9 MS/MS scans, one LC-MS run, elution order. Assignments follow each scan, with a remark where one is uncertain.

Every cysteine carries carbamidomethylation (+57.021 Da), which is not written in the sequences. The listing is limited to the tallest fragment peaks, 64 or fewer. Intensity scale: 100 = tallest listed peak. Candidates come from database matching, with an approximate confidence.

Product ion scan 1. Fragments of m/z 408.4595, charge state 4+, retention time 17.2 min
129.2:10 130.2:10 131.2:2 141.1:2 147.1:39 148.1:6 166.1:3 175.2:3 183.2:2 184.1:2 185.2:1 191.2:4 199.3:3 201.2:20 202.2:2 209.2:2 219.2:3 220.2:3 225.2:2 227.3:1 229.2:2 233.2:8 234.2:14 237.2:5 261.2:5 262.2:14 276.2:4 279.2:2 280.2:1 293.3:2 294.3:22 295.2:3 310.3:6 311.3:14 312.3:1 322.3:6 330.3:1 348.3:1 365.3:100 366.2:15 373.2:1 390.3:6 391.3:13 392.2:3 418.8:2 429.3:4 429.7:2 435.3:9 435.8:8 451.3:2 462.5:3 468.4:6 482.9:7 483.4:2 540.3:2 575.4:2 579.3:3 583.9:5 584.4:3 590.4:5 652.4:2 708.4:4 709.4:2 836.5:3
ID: DLVHSN(deam)KKEQEFR (prob. 95%)
Peak identities: 175.2 (y1), 201.2 (a2), 418.8 (y6 2+), 435.3 (y10 3+), 482.9 (y7 2+), 579.3 (y4), 583.9 (y9 2+), 708.4 (y5), 709.4 (y5 M+1), 836.5 (y6)

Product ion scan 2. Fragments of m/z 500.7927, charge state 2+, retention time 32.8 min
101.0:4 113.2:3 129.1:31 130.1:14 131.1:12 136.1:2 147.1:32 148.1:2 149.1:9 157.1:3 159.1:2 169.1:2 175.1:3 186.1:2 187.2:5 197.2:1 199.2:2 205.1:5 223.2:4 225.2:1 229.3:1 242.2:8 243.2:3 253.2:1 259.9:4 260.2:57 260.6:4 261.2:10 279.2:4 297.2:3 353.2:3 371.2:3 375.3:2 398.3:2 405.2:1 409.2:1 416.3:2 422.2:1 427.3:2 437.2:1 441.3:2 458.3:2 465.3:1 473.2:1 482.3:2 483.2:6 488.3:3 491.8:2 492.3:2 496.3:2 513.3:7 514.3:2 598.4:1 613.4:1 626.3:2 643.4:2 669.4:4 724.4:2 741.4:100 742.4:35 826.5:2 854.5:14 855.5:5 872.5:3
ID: GAIRDIDLK (prob. 99%)
Peak identities: 101.0 (a2), 129.1 (b2), 147.1 (y1), 260.2 (y2), 398.3 (b4), 488.3 (y4), 513.3 (b5), 514.3 (b5 M+1), 626.3 (b6), 741.4 (b7), 742.4 (b7 M+1), 854.5 (b8), 872.5 (y7)

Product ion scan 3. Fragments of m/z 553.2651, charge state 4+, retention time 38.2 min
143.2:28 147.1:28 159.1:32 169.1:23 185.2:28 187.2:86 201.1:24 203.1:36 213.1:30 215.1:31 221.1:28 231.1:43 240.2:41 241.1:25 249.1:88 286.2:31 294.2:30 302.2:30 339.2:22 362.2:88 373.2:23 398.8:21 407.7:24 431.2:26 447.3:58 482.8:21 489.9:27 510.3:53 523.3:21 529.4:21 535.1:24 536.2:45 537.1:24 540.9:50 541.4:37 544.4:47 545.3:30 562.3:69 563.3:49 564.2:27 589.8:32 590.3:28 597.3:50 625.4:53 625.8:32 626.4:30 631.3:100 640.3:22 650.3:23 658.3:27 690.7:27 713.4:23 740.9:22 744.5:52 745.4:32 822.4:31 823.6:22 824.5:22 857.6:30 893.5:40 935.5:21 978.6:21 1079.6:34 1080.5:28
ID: AAETPAVASCWSGPQVSPEHK isolated at M+1 (prob. 99%)
Peak identities: 143.2 (b2), 147.1 (y1), 159.1 (W immonium), 373.2 (b4), 489.9 (y9 2+), 510.3 (y4), 523.3 (b6-H2O), 541.4 (b6), 597.3 (y5), 640.3 (b7), 740.9 (y13-H2O 2+), 978.6 (y9)

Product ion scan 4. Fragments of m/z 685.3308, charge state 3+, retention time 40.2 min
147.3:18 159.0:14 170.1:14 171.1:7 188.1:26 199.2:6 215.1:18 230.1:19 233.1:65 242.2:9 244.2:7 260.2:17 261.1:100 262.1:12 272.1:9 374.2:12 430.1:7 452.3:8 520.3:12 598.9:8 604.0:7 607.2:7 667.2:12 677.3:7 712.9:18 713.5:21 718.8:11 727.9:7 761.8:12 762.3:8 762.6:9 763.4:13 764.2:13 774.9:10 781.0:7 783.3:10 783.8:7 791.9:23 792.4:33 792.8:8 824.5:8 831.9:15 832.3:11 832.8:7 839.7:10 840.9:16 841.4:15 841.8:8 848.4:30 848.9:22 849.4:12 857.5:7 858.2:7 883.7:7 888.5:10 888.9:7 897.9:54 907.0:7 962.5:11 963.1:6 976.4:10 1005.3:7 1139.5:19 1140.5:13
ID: MELGTPLRHS(ph)GSTSPYLK (prob. 30%); MELGTPLRHSGS(ph)TSPYLK (prob. 25%); MELGTPLRHSGSTS(ph)PYLK (prob. 25%); MELGTPLRHSGST(ph)SPYLK (prob. 15%)
The doubt is over which residue is modified.
Peak identities (first sequence): 147.3 (y1), 233.1 (a2), 242.2 (y2-H2O), 260.2 (y2), 261.1 (b2), 374.2 (b3), 520.3 (y4), 598.9 (y16 3+ or b16 3+), 607.2 (y5), 713.5 (y12 2+), 718.8 (b14-H3PO4 2+), 761.8 (y13 2+), 763.4 (y14-H3PO4 2+), 792.4 (y15-H3PO4 2+), 840.9 (y15 2+), 848.4 (y16-H3PO4 2+), 897.9 (b16 2+ or y16 2+), 1139.5 (y10-NH3), 1140.5 (y10-NH3 M+1)

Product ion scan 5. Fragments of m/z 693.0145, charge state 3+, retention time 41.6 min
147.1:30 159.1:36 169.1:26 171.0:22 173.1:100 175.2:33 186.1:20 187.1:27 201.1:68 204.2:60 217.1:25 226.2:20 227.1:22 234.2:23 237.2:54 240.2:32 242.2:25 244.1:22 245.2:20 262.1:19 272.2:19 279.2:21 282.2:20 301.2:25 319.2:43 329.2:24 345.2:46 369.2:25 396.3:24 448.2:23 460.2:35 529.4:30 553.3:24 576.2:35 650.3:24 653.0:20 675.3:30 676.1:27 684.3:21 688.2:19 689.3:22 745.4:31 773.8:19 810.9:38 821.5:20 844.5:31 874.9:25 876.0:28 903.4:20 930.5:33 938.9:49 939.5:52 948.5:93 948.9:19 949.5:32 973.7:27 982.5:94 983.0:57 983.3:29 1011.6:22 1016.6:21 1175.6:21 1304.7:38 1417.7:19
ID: ISGAEDSIENIGTTIKEN(deam)GK (prob. 99%)
Peak identities: 147.1 (y1), 173.1 (a2), 186.1 (y2-H2O), 187.1 (y2-NH3), 201.1 (b2), 204.2 (y2), 240.2 (b3-H2O), 301.2 (y3-H2O or a4), 319.2 (y3), 329.2 (b4), 345.2 (y6 2+), 448.2 (y4), 576.2 (y5), 653.0 (y12 2+), 689.3 (y6), 874.9 (y16 2+), 938.9 (y18 2+), 948.5 (y9), 973.7 (y19-H2O 2+), 982.5 (y19 2+), 1016.6 (b10), 1175.6 (y11), 1304.7 (y12), 1417.7 (y13)

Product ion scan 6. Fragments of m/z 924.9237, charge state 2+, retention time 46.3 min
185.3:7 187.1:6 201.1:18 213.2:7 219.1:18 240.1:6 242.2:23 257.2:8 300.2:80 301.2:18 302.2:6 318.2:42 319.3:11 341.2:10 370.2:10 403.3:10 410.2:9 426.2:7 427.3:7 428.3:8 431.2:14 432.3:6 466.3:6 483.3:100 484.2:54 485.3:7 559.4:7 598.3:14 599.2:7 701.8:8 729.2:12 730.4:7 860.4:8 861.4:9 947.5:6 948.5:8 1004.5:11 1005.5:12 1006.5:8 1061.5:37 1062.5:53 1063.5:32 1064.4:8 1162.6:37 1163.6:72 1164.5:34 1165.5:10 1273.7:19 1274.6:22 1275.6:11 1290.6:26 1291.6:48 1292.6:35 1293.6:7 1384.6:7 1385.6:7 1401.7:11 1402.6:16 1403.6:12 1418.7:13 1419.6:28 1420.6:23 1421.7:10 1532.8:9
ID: MSVLQQTGGSMMDGPGPR (prob. 99%)
Peak identities: 201.1 (b2-H2O), 219.1 (b2), 300.2 (b3-H2O), 318.2 (b3), 403.3 (a4), 426.2 (y4), 431.2 (b4), 466.3 (y5-NH3), 483.3 (y5), 559.4 (b5), 598.3 (y6), 599.2 (y6 M+1), 729.2 (y7), 860.4 (y8), 947.5 (y9), 1004.5 (y10), 1061.5 (y11), 1162.6 (y12), 1273.7 (y13-NH3), 1290.6 (y13), 1401.7 (y14-NH3), 1418.7 (y14)

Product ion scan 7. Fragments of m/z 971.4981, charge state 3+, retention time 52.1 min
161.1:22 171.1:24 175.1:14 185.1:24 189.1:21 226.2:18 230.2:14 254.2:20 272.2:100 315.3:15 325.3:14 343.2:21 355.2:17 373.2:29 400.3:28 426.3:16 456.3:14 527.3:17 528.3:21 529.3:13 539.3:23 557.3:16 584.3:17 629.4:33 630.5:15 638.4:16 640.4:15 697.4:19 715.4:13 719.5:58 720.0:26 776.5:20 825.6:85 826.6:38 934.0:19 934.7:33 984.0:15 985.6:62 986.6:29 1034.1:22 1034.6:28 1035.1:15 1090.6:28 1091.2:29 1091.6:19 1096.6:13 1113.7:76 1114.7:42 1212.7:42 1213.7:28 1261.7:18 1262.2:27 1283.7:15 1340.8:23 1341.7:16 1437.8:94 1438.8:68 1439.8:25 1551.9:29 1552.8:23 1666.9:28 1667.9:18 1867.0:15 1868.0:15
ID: TSTTN(deam)GGILTVSIDNPGAVQCPVTQKPR (prob. 85%); TSTTNGGILTVSIDN(deam)PGAVQCPVTQKPR (prob. 10%)
The doubt is over which residue is modified.
Peak identities (first sequence): 161.1 (a2), 171.1 (b2-H2O), 175.1 (y1), 189.1 (b2), 254.2 (y2-H2O), 272.2 (y2), 315.3 (y5 2+), 373.2 (b4-H2O), 400.3 (y3), 528.3 (y4), 557.3 (y9 2+), 629.4 (y5), 630.5 (y5 M+1), 715.4 (b8-H2O), 719.5 (y13 2+), 776.5 (y14 2+), 825.6 (y7), 826.6 (y7 M+1), 934.0 (y17 2+), 984.0 (y18 2+), 985.6 (y8), 986.6 (y8 M+1), 1034.1 (y19 2+), 1090.6 (y20 2+), 1096.6 (y9-NH3), 1113.7 (y9), 1114.7 (y9 M+1), 1212.7 (y10), 1213.7 (y10 M+1), 1261.7 (y24 2+), 1283.7 (y11), 1340.8 (y12), 1341.7 (y12 M+1), 1437.8 (y13), 1438.8 (y13 M+1), 1551.9 (y14), 1552.8 (y14 M+1), 1666.9 (y15), 1667.9 (y15 M+1), 1867.0 (y17), 1868.0 (y17 M+1)

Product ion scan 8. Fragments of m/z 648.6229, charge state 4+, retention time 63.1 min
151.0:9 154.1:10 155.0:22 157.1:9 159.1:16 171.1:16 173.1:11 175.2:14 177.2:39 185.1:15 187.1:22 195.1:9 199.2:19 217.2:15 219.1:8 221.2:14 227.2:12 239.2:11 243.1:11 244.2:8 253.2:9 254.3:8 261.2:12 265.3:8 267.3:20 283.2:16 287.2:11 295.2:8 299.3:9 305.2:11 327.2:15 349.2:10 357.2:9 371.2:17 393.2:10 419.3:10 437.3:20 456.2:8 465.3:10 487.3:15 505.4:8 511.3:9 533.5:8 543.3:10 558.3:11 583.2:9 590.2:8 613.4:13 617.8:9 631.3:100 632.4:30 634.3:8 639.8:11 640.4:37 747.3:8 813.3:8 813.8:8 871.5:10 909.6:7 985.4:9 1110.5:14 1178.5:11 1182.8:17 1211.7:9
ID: IALALTAISLGTAR(me)PPPSMSAAGLAAR (prob. 35%)
Peak identities: 157.1 (a2 or y1-H2O), 159.1 (y3 2+), 175.2 (y1), 185.1 (b2), 299.3 (y3-H2O), 487.3 (y5), 558.3 (y6), 583.2 (b6), 613.4 (y13 2+), 813.3 (y17 2+), 1110.5 (y12-H2O)

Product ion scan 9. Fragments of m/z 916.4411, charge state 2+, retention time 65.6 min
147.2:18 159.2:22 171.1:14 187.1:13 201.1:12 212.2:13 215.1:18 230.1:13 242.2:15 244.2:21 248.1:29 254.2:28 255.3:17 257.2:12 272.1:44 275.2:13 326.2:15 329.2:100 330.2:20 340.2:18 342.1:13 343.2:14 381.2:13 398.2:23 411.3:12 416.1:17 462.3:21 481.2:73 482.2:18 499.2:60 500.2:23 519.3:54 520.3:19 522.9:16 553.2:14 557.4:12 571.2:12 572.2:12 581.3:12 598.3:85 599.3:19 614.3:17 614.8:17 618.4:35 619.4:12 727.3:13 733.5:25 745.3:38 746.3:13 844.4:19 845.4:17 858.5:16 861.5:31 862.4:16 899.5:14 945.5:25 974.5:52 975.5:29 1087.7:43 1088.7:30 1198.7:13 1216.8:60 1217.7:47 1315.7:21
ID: CQ(-nh3)GSTVELLQDVGDVTK (prob. 75%)
Peak identities: 147.2 (y1), 244.2 (a2), 248.1 (y2), 254.2 (b2-H2O), 272.1 (b2), 329.2 (b3), 398.2 (b4-H2O), 416.1 (b4), 462.3 (y4), 499.2 (b5-H2O), 519.3 (y5), 520.3 (y5 M+1), 598.3 (b6-H2O), 618.4 (y6), 619.4 (y6 M+1), 727.3 (b7-H2O), 733.5 (y7), 745.3 (b7), 746.3 (b7 M+1), 844.4 (y8-NH3), 858.5 (b8), 861.5 (y8), 862.4 (y8 M+1), 974.5 (y9), 975.5 (y9 M+1), 1087.7 (y10), 1088.7 (y10 M+1), 1198.7 (y11-H2O), 1216.8 (y11), 1217.7 (y11 M+1), 1315.7 (y12)

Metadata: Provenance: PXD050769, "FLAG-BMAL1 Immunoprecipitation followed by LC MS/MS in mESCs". Source organism: Mus musculus. The study maps the nuclear interactome of the circadian transcription factor BMAL1 in mouse embryonic stem cells. Anti-FLAG immunoprecipitations from nuclear extracts of FLAG-BMAL1 expressing cells are compared with control immunoprecipitations from parental JM8 cells, in duplicate. Sample details: strain: embryonic stem cells; material: nuclear extract; genotype: FLAG-BMAL1 expressing; treatment: anti-FLAG immunoprecipitation; extract: anti-FLAG pull-down, on-bead tryptic digest. Protease: trypsin. Fragment spectra were generated by HCD and measured on LTQ Orbitrap. The fragment scans are low resolution (about ±0.5 m/z).